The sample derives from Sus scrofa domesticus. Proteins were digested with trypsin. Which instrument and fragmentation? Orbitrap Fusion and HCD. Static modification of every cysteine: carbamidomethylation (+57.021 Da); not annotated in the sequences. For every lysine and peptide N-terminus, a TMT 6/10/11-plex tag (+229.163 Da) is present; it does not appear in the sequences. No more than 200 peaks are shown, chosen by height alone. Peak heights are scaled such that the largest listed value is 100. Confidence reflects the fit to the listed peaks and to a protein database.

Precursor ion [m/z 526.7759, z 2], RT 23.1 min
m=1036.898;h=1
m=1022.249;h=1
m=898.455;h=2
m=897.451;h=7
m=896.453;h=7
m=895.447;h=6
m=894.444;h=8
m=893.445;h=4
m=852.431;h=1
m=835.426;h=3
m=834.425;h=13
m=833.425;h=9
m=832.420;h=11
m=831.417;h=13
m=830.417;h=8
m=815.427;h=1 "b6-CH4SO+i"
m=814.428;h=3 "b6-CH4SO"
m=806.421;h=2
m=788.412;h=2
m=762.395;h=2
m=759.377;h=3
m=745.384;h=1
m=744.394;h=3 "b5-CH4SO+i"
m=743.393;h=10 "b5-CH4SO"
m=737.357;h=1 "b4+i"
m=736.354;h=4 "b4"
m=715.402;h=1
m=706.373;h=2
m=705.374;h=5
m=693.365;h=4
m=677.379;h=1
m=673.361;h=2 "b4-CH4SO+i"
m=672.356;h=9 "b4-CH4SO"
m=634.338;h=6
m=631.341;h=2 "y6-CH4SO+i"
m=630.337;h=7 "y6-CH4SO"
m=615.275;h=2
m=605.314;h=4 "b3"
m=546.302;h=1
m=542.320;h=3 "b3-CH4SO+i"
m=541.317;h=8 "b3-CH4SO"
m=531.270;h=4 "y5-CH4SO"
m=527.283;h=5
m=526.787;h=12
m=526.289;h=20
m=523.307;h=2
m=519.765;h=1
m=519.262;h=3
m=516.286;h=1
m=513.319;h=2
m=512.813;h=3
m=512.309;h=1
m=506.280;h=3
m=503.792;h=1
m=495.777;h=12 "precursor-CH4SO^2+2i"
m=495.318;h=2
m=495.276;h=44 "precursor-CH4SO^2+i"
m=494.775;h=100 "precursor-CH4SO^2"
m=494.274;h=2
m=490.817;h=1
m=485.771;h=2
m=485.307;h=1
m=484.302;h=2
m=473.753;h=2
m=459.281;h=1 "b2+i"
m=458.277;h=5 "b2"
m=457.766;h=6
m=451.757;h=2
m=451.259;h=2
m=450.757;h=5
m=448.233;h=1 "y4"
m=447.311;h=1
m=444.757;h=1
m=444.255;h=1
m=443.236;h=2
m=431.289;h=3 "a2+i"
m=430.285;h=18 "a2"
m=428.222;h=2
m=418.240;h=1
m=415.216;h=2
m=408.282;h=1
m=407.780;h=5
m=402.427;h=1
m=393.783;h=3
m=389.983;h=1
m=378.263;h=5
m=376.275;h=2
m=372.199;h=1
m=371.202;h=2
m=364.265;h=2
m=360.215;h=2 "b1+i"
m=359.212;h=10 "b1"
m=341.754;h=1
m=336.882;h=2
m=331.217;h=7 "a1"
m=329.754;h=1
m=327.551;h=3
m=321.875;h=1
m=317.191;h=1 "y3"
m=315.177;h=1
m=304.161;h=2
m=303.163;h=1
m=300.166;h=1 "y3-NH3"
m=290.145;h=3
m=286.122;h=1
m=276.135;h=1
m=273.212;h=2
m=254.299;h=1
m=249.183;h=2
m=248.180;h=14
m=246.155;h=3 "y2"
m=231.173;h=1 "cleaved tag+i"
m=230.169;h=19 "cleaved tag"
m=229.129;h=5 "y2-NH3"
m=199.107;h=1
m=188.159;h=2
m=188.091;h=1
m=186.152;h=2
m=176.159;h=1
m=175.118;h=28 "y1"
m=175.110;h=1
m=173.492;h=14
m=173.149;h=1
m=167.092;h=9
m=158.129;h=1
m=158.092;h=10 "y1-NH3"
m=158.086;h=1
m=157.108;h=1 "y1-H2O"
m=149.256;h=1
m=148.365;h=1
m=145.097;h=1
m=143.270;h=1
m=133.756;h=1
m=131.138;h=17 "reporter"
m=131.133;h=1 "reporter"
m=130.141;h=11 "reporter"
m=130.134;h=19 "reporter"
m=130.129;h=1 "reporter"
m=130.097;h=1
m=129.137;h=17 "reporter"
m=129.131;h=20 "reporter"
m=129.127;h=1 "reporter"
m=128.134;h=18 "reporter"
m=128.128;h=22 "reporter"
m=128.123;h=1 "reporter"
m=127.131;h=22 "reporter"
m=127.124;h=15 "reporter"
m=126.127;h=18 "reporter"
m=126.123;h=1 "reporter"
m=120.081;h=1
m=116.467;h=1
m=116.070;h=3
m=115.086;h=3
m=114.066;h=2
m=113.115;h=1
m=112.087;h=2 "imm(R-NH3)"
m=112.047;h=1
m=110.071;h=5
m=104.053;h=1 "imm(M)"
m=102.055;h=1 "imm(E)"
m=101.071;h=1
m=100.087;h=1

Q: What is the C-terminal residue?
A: R = arginine.

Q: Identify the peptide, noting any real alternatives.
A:
#1 EVM[+15.9949]MAAR (0.99)
Likely co-fragmented peptide: EFQATAR, charge 2, m/z 526.29; its peaks: y4 418.240, b2 506.280, b3 634.338, y6 693.365, b4 705.374, b5 806.421